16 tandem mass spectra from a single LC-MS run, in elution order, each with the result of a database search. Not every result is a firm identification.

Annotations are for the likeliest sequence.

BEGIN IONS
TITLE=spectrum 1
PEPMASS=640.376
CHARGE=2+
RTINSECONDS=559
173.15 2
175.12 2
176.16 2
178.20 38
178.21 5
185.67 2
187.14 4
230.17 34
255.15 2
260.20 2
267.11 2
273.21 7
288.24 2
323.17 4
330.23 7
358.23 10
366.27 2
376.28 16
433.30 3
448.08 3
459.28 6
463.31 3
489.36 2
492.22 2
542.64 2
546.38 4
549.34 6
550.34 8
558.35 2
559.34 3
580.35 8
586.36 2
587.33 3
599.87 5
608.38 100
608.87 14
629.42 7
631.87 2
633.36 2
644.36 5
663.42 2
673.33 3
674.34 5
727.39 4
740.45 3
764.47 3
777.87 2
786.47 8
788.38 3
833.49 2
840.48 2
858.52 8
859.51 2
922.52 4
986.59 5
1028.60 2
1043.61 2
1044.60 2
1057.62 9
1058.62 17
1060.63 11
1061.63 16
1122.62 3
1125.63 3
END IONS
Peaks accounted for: y1 = 376.28, y2 = 489.36, y6 = 922.52, b1 = 358.23, b2 = 459.28, b3 = 587.33, b4 = 644.36, y4-CH4SO = 629.42, y6-CH4SO = 858.52, b5-CH4SO = 727.39, b6-CH4SO = 840.48, a1 = 330.23, a3 = 559.34, precursor-CH4SO++ = 608.38, precursor-NH3++ = 631.87, tag ion = 230.17
Suggested sequence: [+229.1629]-QTQGM[+15.9949]IK[+229.1629]
Confidence: 0.90
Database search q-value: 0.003

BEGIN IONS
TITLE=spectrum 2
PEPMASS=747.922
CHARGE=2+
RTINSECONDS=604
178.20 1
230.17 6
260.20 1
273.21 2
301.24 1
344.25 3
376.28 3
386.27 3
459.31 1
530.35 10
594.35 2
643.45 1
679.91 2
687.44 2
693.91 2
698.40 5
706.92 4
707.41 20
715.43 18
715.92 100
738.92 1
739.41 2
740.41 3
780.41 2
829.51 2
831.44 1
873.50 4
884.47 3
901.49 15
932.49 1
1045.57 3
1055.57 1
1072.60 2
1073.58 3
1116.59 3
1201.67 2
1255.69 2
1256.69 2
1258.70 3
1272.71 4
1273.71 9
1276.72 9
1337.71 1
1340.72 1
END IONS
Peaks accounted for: y1 = 376.28, y3 = 594.35, y5 = 780.41, b1 = 386.27, b4 = 715.43, b6 = 901.49, y2-CH4SO = 459.31, y3-CH4SO = 530.35, y6-CH4SO = 831.44, y7-CH4SO = 932.49, y8-CH4SO = 1045.57, b4-NH3 = 698.40, b6-NH3 = 884.47, b8-CH4SO = 1055.57, a4 = 687.44, a6 = 873.50, precursor-CH4SO++ = 715.92, precursor-H2O++ = 738.92, precursor-NH3++ = 739.41, tag ion = 230.17
Suggested sequence: [+229.1629]-RLTDADAM[+15.9949]K[+229.1629]
Confidence: 0.99
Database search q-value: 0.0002; Source protein: ATP synthase F(1) complex subunit alpha, mitochondrial (Atp5f1a, Q03265)

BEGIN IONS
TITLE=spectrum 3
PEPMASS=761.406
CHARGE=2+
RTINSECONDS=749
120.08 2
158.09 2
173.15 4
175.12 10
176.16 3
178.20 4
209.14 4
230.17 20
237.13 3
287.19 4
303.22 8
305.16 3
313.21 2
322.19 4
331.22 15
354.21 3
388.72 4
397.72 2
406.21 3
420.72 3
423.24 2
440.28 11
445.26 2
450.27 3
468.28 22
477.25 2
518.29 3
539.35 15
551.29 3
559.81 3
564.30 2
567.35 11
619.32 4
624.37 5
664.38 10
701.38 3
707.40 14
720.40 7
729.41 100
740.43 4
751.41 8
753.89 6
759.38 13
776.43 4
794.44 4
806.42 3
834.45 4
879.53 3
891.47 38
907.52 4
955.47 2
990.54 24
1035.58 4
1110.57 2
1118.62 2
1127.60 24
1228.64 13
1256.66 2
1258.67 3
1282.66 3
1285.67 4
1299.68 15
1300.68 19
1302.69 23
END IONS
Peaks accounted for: y1 = 175.12, y2 = 322.19, y3 = 423.24, y4 = 551.29, y5 = 664.38, y6 = 751.41, y8 = 955.47, b1 = 331.22, b2 = 468.28, b3 = 567.35, b4 = 624.37, y1-NH3 = 158.09, y2-NH3 = 305.16, y3-NH3 = 406.21, y7-CH4SO = 834.45, y8-CH4SO = 891.47, y9-CH4SO = 990.54, y10-CH4SO = 1127.60, b2-H2O = 450.27, b6-CH4SO = 794.44, b6-H2O++ = 420.72, b7-CH4SO = 907.52, b8-CH4SO = 1035.58, a1 = 303.22, a2 = 440.28, a3 = 539.35, precursor-CH4SO++ = 729.41, immonium F = 120.08, tag ion = 230.17
Suggested sequence: [+229.1629]-THVGM[+15.9949]SIQTFR
Confidence: 0.99
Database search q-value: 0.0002; Source protein: Cytosolic 10-formyltetrahydrofolate dehydrogenase (Aldh1l1, Q8R0Y6)

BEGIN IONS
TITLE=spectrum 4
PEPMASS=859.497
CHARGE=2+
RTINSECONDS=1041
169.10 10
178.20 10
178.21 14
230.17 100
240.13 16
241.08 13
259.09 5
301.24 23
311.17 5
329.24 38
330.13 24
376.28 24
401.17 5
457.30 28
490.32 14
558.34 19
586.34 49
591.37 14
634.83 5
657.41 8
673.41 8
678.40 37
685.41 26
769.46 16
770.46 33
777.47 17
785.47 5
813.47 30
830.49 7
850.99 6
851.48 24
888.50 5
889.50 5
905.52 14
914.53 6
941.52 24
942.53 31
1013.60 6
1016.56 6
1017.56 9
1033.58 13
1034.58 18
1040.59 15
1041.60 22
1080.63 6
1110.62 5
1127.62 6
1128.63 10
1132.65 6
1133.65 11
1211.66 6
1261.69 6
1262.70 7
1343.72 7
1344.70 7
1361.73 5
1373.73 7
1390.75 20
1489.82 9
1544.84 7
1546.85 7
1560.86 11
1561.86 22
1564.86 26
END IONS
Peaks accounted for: y1 = 376.28, y2 = 490.32, y3 = 591.37, y4 = 678.40, y5 = 777.47, y6 = 905.52, y7 = 1033.58, y8 = 1132.65, y9 = 1261.69, b1 = 329.24, b2 = 457.30, b3 = 586.34, b4 = 685.41, b5 = 813.47, b6 = 941.52, b7 = 1040.59, b8 = 1127.62, y6-NH3 = 888.50, y7-NH3 = 1016.56, a1 = 301.24, a3 = 558.34, a4 = 657.41, a5 = 785.47, tag ion = 230.17, y6-NH3 isotope = 889.50, y9 isotope = 1262.70
Suggested sequence: [+229.1629]-VQEVQQVSTNK[+229.1629]
Confidence: 0.99
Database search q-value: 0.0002; Source protein: Fatty acid synthase (Fasn, P19096)

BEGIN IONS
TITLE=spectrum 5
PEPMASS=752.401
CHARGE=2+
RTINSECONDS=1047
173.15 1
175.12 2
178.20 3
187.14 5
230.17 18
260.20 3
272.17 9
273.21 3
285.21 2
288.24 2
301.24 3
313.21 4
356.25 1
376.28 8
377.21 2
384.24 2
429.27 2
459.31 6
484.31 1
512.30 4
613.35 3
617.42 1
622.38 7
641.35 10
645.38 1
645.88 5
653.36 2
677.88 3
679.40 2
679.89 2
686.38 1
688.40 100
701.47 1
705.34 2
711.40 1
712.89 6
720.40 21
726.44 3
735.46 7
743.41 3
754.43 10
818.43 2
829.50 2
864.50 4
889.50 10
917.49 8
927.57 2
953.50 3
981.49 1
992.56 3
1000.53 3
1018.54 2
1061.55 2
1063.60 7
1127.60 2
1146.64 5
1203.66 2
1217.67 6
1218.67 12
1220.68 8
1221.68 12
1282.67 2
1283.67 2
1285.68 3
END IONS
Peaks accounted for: y1 = 376.28, y3 = 686.38, y7 = 1127.60, b1 = 377.21, b4 = 705.34, b5 = 818.43, b6 = 981.49, y2-CH4SO = 459.31, y3-CH4SO = 622.38, y4-CH4SO = 735.46, y5-CH4SO = 864.50, y6-CH4SO = 992.56, y7-CH4SO = 1063.60, b2-CH4SO = 384.24, b3-CH4SO = 512.30, b4-CH4SO = 641.35, b5-CH4SO = 754.43, b6-CH4SO = 917.49, a6 = 953.50, precursor-CH4SO++ = 720.40, tag ion = 230.17
Suggested sequence: [+229.1629]-M[+15.9949]AQELYM[+15.9949]K[+229.1629]
Confidence: 0.90
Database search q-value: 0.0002; Source protein: Eukaryotic translation initiation factor 3 subunit B (Eif3b, Q8JZQ9)

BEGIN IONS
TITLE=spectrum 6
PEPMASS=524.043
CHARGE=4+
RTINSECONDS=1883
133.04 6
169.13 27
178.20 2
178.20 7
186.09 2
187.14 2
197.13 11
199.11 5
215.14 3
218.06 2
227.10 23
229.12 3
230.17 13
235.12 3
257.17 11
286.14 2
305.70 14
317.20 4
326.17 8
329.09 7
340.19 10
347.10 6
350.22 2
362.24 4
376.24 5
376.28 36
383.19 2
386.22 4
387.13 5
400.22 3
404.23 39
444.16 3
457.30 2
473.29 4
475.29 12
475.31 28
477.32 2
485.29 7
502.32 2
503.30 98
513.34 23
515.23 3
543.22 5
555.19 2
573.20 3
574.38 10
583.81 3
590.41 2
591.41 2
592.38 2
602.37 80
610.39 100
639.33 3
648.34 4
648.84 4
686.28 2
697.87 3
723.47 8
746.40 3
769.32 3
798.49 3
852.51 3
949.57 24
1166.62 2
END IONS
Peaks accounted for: y1 = 376.28, y2 = 513.34, y2++ = 257.17, y3 = 610.39, y3++ = 305.70, y4 = 723.47, y4++ = 362.24, y5 = 852.51, y6 = 949.57, y6++ = 475.29, y8 = 1166.62, y8++ = 583.81, y9++ = 648.34, y10++ = 697.87, y11++ = 746.40, b1 = 317.20, b2 = 404.23, b3 = 503.30, b4 = 602.37, b6 = 798.49, y3-H2O = 592.38, y9-H2O++ = 639.33, b2-H2O = 386.22, b3-H2O = 485.29, a2 = 376.24, a3 = 475.31, a4 = 574.38, internal VP-CO = 169.13, internal VP = 197.13, internal PE-CO = 199.11, internal GC[+57.0215] = 218.06, internal PE = 227.10, internal VE = 229.12, internal PH = 235.12, internal VEG = 286.14, internal PVE = 326.17, internal EGC[+57.0215]-H2O = 329.09, internal PEL = 340.19, internal EGC[+57.0215] = 347.10, internal PVEG = 383.19, internal C[+57.0215]PE = 387.13, internal EGC[+57.0215]P = 444.16, internal PVEGC[+57.0215] = 543.22, immonium C(cam) = 133.04, tag ion = 230.17, y9++ isotope = 648.84
Suggested sequence: [+229.1629]-SSVVPVEGC[+57.0215]PELPHK[+229.1629]
Confidence: 0.99
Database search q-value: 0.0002; Source protein: Alpha-aminoadipic semialdehyde synthase, mitochondrial (Aass, Q99K67)

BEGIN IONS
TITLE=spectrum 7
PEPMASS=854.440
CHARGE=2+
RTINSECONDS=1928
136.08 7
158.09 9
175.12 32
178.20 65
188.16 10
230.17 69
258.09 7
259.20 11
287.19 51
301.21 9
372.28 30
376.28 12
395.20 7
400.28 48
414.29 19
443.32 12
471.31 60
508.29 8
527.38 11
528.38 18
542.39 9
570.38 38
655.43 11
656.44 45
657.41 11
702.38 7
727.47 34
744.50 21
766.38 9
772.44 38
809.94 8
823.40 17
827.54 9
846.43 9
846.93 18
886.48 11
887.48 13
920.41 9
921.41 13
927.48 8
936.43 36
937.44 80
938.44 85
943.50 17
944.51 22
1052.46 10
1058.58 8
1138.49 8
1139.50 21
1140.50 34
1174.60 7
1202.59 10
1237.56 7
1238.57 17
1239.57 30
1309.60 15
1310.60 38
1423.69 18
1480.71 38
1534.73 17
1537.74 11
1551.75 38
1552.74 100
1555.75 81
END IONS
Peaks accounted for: y1 = 175.12, y3 = 395.20, y4 = 508.29, y8 = 936.43, y10 = 1138.49, y11 = 1237.56, b1 = 287.19, b2 = 400.28, b3 = 471.31, b4 = 570.38, b5 = 657.41, b6 = 772.44, b7 = 886.48, b8 = 943.50, y1-NH3 = 158.09, a1 = 259.20, a2 = 372.28, a3 = 443.32, a4 = 542.39, immonium Y = 136.08, tag ion = 230.17
Suggested sequence: [+229.1629]-GLAVSDNGPC[+57.0215]LGYR
Confidence: 0.99
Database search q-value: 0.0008; Source protein: Long-chain-fatty-acid--CoA ligase 5 (Acsl5, Q8JZR0)

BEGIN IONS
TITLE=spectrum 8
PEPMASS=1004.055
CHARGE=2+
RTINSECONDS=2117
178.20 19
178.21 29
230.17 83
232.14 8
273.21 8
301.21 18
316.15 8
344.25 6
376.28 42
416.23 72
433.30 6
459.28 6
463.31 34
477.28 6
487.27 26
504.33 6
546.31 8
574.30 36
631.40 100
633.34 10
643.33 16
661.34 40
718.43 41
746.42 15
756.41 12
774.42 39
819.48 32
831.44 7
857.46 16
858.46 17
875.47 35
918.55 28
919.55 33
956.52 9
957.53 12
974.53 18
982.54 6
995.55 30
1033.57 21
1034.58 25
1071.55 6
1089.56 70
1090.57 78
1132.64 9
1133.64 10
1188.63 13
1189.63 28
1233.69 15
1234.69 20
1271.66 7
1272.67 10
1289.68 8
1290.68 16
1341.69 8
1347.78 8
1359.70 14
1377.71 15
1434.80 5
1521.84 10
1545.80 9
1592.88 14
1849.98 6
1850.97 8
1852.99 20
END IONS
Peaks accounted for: y1 = 376.28, y2 = 463.31, y4 = 631.40, y5 = 718.43, y6 = 819.48, y7 = 918.55, y8 = 1033.57, y9 = 1132.64, y10 = 1233.69, b1 = 301.21, b2 = 416.23, b3 = 487.27, b4 = 574.30, b5 = 661.34, b6 = 774.42, b7 = 875.47, b8 = 974.53, b9 = 1089.56, b10 = 1188.63, b11 = 1289.68, b5-H2O = 643.33, b6-H2O = 756.41, b7-H2O = 857.46, b8-H2O = 956.52, b9-H2O = 1071.55, b11-H2O = 1271.66, a1 = 273.21, a3 = 459.28, a4 = 546.31, a5 = 633.34, a6 = 746.42, internal TVD = 316.15, tag ion = 230.17, y7 isotope = 919.55, y8 isotope = 1034.58, b9 isotope = 1090.57, y9 isotope = 1133.64, y10 isotope = 1234.69
Suggested sequence: [+229.1629]-ADASSLTVDVTSPASK[+229.1629]
Confidence: 0.99
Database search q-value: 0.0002; Source protein: Golgi reassembly-stacking protein 2 (Gorasp2, Q99JX3)

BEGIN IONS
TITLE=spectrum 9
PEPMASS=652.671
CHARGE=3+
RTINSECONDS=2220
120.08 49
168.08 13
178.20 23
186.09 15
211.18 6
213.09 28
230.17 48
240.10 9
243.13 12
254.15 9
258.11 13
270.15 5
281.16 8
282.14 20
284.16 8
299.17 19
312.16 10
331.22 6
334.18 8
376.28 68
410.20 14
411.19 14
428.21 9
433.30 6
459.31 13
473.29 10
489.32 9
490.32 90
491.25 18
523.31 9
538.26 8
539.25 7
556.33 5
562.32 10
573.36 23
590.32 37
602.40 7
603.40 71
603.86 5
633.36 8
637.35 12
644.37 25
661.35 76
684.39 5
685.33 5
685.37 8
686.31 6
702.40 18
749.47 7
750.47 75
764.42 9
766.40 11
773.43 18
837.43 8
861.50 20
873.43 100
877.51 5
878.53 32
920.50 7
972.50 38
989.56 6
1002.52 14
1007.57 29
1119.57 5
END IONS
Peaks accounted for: y1 = 376.28, y2 = 523.31, y3 = 637.35, y4 = 766.40, y5 = 837.43, b1 = 331.22, b2 = 491.25, b3 = 590.32, b4 = 661.35, b6 = 873.43, b7 = 972.50, b8 = 1119.57, y2-CH4SO = 459.31, y3-CH4SO = 573.36, y4-CH4SO = 702.40, y5-CH4SO = 773.43, y6-CH4SO = 920.50, a3 = 562.32, a4 = 633.36, internal PDV = 312.16, immonium F = 120.08, tag ion = 230.17
Suggested sequence: [+229.1629]-TC[+57.0215]VAPDVFAENM[+15.9949]K[+229.1629]
Confidence: 0.99
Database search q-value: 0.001; Source protein: Hydroxymethylglutaryl-CoA synthase, cytoplasmic (Hmgcs1, Q8JZK9)

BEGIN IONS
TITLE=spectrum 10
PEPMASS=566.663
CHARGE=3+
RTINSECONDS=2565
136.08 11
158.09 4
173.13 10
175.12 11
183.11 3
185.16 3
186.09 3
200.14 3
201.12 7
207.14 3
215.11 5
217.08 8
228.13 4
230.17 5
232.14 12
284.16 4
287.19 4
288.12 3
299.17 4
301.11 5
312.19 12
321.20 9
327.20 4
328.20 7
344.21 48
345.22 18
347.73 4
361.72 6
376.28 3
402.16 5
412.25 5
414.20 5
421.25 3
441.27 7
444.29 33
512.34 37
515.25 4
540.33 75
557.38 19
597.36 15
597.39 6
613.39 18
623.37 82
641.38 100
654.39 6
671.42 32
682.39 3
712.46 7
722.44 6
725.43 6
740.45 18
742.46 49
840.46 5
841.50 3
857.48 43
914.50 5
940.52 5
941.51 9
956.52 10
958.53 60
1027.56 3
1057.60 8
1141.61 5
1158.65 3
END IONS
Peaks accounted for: y1 = 175.12, y2 = 232.14, y3 = 345.22, y4 = 444.29, y5 = 557.38, y6 = 671.42, y7 = 742.46, y8 = 857.48, y9 = 958.53, y10 = 1057.60, y11 = 1158.65, b1 = 287.19, b2 = 344.21, b3 = 441.27, b4 = 540.33, b5 = 641.38, b6 = 740.45, b7 = 841.50, b8 = 956.52, b9 = 1027.56, b10 = 1141.61, y1-NH3 = 158.09, y2-NH3 = 215.11, y3-NH3 = 328.20, y6-NH3 = 654.39, y7-NH3 = 725.43, y8-NH3 = 840.46, y9-H2O = 940.52, y9-NH3 = 941.51, b5-H2O = 623.37, b6-H2O = 722.44, a4 = 512.34, a5 = 613.39, a6 = 712.46, internal VT-CO = 173.13, internal VT-H2O = 183.11, internal AN = 186.09, internal NL-CO = 200.14, internal VT = 201.12, internal TD = 217.08, internal NL = 228.13, internal TDA = 288.12, internal ANL = 299.17, internal DAN = 301.11, internal NLV = 327.20, internal TDAN = 402.16, internal DANL = 414.20, tag ion = 230.17
Suggested sequence: [+229.1629]-GGPVTVTDANLVLGR
Confidence: 0.99
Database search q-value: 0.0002; Source protein: 5-oxoprolinase (Oplah, Q8K010)

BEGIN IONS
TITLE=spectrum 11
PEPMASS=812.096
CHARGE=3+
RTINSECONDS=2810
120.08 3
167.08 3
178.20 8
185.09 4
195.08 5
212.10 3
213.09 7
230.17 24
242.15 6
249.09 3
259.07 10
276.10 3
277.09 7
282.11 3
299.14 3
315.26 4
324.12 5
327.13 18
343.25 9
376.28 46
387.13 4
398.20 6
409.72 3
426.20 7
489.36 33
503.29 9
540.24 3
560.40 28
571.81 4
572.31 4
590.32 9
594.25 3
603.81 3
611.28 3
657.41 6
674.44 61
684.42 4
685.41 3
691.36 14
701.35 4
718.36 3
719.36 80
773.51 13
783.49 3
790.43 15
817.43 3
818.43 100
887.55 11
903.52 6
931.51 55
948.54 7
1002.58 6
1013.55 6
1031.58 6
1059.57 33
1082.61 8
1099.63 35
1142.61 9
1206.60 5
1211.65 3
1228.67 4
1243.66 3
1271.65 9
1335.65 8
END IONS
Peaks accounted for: y1 = 376.28, y2 = 489.36, y3 = 560.40, y4 = 674.44, y5 = 773.51, y6 = 887.55, y7 = 1002.58, y8 = 1099.63, y9 = 1228.67, b1 = 343.25, b2 = 503.29, b3 = 590.32, b4 = 719.36, b5 = 818.43, b6 = 931.51, b7 = 1059.57, b8 = 1206.60, b9 = 1335.65, y4-NH3 = 657.41, y8-NH3 = 1082.61, y9-NH3 = 1211.65, b3-H2O = 572.31, b4-H2O = 701.35, b8-CH4SO = 1142.61, b9-CH4SO = 1271.65, a1 = 315.26, a4 = 691.36, a5 = 790.43, a6 = 903.52, a7 = 1031.58, internal PD-CO = 185.09, internal PD = 213.09, internal LQ = 242.15, internal M[+15.9949]E-CO = 249.09, internal M[+15.9949]E-H2O = 259.07, internal QM[+15.9949] = 276.10, internal M[+15.9949]E = 277.09, internal PDN = 327.13, internal PDNV = 426.20, internal PDNVN = 540.24, internal PDNVNA = 611.28, tag ion = 230.17
Suggested sequence: [+229.1629]-IC[+57.0215]SEVLQM[+15.9949]EPDNVNALK[+229.1629]
Confidence: 0.99
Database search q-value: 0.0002; Source protein: DnaJ homolog subfamily C member 3 (Dnajc3, Q91YW3)

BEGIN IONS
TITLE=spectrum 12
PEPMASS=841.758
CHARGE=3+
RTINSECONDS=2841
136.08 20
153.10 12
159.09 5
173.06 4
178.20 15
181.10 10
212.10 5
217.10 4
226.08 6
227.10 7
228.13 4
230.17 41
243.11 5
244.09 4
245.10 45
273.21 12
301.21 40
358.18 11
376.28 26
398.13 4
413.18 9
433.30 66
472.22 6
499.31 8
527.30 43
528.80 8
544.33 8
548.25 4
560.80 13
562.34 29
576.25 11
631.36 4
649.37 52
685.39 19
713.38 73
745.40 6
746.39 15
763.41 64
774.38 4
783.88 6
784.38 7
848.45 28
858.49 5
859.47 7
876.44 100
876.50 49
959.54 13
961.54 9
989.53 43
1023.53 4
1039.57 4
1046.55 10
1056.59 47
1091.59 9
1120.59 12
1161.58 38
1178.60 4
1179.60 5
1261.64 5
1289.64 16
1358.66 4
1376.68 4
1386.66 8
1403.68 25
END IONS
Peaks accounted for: y1 = 376.28, y2 = 433.30, y3 = 562.34, y4 = 649.37, y5 = 763.41, y6 = 876.50, y7 = 1023.53, y8 = 1120.59, y8++ = 560.80, b1 = 301.21, b3 = 527.30, b4 = 713.38, b5 = 876.44, b6 = 989.53, b7 = 1046.55, b8 = 1161.58, b9 = 1289.64, b10 = 1403.68, y3-H2O = 544.33, y4-H2O = 631.36, y5-H2O = 745.40, y5-NH3 = 746.39, y6-H2O = 858.49, y6-NH3 = 859.47, y7-CH4SO = 959.54, y8-CH4SO = 1056.59, y8-CH4SO++ = 528.80, b10-NH3 = 1386.66, a1 = 273.21, a3 = 499.31, a4 = 685.39, a5 = 848.45, a6 = 961.54, a9 = 1261.64, internal GD = 173.06, internal NP = 212.10, internal PM[+15.9949]-CO = 217.10, internal PE = 227.10, internal LN = 228.13, internal QN = 243.11, internal DQ = 244.09, internal PM[+15.9949] = 245.10, internal PM[+15.9949]L = 358.18, internal PEW = 413.18, internal NPM[+15.9949]L = 472.22, internal PEWY = 576.25, immonium Y = 136.08, immonium W = 159.09, tag ion = 230.17
Suggested sequence: [+229.1629]-APEWYIGDQNPM[+15.9949]LNSEGK[+229.1629]
Confidence: 0.99
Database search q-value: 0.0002; Source protein: Selenoprotein P (Selenop, P70274)

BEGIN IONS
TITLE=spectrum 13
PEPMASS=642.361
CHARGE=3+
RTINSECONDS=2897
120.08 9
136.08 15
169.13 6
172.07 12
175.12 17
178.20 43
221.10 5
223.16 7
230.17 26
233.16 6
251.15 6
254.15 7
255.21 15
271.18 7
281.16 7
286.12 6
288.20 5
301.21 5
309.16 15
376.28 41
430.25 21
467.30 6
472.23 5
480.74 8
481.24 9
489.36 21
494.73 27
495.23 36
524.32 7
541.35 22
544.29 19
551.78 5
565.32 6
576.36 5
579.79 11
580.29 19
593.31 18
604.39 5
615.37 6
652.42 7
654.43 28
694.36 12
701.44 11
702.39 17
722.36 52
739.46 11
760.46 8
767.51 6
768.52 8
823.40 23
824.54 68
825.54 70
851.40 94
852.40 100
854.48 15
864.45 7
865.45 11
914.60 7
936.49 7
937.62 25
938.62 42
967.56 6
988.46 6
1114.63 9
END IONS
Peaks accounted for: y1 = 175.12, y2 = 288.20, y5 = 541.35, y5++ = 271.18, y6 = 654.43, y7 = 767.51, y8 = 824.54, y9 = 937.62, b1 = 301.21, b2 = 430.25, b3 = 593.31, b4 = 722.36, b5 = 851.40, b6 = 988.46, b6++ = 494.73, b8++ = 579.79, y4-NH3 = 467.30, y5-NH3 = 524.32, a3 = 565.32, a4 = 694.36, a5 = 823.40, internal GPV = 254.15, immonium Y = 136.08, tag ion = 230.17, y8 isotope = 825.54, b5 isotope = 852.40
Suggested sequence: [+229.1629]-AEYEEHLGILGPVIR
Confidence: 0.99
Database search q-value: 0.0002; Source protein: Coagulation factor V (F5, O88783)

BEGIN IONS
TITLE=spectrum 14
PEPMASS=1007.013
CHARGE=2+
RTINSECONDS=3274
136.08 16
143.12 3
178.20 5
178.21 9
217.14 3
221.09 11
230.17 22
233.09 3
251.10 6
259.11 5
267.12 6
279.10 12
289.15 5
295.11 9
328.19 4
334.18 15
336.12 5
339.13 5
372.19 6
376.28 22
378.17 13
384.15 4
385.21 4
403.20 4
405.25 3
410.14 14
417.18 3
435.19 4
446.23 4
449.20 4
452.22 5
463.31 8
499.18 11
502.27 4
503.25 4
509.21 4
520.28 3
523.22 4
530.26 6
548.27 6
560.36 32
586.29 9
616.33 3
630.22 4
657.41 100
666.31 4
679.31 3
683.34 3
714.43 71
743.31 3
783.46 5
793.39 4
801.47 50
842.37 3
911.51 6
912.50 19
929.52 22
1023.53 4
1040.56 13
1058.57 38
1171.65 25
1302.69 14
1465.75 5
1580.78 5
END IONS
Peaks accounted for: b5 = 793.39, y3-H2O = 372.19, immonium Y = 136.08, tag ion = 230.17
Suggested sequence: [+229.1629]-ETAFDILQYSEPQSR
Confidence: 0.60
Alternative assignments: [+229.1629]-QASFYPDVSEEVRTR, 0.15; something else, 0.25

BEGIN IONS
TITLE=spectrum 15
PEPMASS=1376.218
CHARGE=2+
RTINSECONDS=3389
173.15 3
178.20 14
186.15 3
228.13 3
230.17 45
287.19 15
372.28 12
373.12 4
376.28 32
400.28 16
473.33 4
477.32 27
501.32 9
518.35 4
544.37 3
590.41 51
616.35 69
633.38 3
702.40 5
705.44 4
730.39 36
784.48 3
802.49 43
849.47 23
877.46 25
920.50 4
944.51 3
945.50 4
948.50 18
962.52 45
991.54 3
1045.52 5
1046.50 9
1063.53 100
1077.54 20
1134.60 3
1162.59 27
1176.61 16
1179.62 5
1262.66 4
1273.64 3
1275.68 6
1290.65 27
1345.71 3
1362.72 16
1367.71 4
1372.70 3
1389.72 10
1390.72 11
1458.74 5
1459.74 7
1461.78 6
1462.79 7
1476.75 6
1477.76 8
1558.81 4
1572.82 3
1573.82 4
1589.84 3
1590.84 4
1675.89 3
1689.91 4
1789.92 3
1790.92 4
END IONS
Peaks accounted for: y1 = 376.28, y2 = 477.32, y3 = 590.41, y4 = 705.44, y5 = 802.49, y6 = 962.52, y7 = 1077.54, y8 = 1176.61, y9 = 1275.68, y10 = 1362.72, y11 = 1461.78, y12 = 1589.84, b1 = 287.19, b2 = 400.28, b3 = 501.32, b4 = 616.35, b5 = 730.39, b6 = 877.46, b7 = 948.50, b8 = 1063.53, b9 = 1162.59, b10 = 1290.65, b11 = 1389.72, b12 = 1476.75, b15 = 1789.92, y5-H2O = 784.48, y6-H2O = 944.51, y6-NH3 = 945.50, y12-NH3 = 1572.82, b8-H2O = 1045.52, b8-NH3 = 1046.50, b10-NH3 = 1273.64, b11-NH3 = 1372.70, b12-H2O = 1458.74, a2 = 372.28, a3 = 473.33, a5 = 702.40, a6 = 849.47, a7 = 920.50, a9 = 1134.60, a10 = 1262.66, precursor-NH3++ = 1367.71, internal VQ = 228.13, internal DC[+57.0215]P = 373.12, tag ion = 230.17, b11 isotope = 1390.72, b12-H2O isotope = 1459.74, y11 isotope = 1462.79, b12 isotope = 1477.76, y12-NH3 isotope = 1573.82, y12 isotope = 1590.84, b15 isotope = 1790.92
Suggested sequence: [+229.1629]-GLTDNFADVQVSVVDC[+57.0215]PDLTK[+229.1629]
Confidence: 0.99
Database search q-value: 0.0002; Source protein: Ester hydrolase C11orf54 homolog (Q91V76)

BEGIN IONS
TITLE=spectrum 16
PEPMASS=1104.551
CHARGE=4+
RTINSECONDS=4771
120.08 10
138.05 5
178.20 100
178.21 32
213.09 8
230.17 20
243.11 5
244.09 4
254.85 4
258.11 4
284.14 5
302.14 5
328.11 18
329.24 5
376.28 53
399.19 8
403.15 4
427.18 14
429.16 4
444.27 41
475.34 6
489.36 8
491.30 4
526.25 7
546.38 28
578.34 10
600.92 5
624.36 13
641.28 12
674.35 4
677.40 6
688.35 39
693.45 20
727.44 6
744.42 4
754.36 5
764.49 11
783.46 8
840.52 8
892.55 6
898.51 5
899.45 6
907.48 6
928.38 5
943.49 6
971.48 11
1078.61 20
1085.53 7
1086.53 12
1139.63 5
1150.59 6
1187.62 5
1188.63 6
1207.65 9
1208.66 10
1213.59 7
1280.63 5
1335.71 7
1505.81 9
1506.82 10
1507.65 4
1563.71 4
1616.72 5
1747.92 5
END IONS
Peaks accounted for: y1 = 376.28, y2 = 489.36, y3 = 546.38, y4 = 693.45, y5 = 764.49, y6 = 892.55, y8 = 1078.61, y9 = 1207.65, y10 = 1335.71, y12 = 1505.81, y14 = 1747.92, b1 = 329.24, b2 = 444.27, b4 = 688.35, b6 = 971.48, b7 = 1085.53, b8 = 1213.59, b4-CH4SO = 624.36, b6-CH4SO = 907.48, a6 = 943.49, internal DP = 213.09, internal NQ = 243.11, internal QE = 258.11, internal PW = 284.14, internal PDD = 328.11, internal TEGD = 403.15, internal PDDV = 427.18, internal TPDD = 429.16, internal PDDVV = 526.25, internal PDDVVD = 641.28, immonium F = 120.08, tag ion = 230.17, y9 isotope = 1208.66, y12 isotope = 1506.82
Suggested sequence: [+229.1629]-VDPM[+15.9949]PWNQTEGDVTPDDVVDLVNQGLQEGEQAFGIK[+229.1629]
Confidence: 0.90
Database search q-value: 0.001; Source protein: Adenosine deaminase (Ada, P03958)

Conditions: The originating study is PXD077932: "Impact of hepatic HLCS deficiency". Sample source (organism): Mus musculus. Experimental condition: run type: fraction series; material: liver; genotype: Hlcs floxed; time: 24 h fasted; tmt mix: eGFP-injected control and iCre-injected Hlcs liver knockout; fraction: 1. Protease used: trypsin. Setup: Orbitrap Fusion Lumos, HCD.